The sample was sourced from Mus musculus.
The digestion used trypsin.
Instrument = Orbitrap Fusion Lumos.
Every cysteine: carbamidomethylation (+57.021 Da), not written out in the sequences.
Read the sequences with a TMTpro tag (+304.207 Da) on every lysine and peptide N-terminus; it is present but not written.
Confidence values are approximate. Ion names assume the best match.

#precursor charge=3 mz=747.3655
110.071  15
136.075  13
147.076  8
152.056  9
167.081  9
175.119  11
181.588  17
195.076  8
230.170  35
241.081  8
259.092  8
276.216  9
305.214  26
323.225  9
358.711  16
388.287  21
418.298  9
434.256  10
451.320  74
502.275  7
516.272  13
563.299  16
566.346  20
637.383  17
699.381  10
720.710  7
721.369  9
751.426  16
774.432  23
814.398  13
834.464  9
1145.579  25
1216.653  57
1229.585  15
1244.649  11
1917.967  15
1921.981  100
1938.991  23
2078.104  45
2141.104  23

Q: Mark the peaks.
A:
- whole tag, 305.214
- b3-H3PO4++, 358.711
- y1, 451.320
- b5-H3PO4++, 516.272
- y2, 566.346
- y3, 637.383
- y4, 751.426
- b3, 814.398
- y5-CH4SO, 834.464
- b7-H3PO4, 1145.579
- b8-H3PO4, 1244.649

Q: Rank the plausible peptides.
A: RWS[Phospho]WEGGVM[Oxidation]NADK
Estimated probability: 99%

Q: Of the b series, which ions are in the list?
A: b3.

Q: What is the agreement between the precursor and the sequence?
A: Compared with the calculated m/z (747.3654), the error amounts to +0.2 ppm.

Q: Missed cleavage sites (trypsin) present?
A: n = 1; after R1.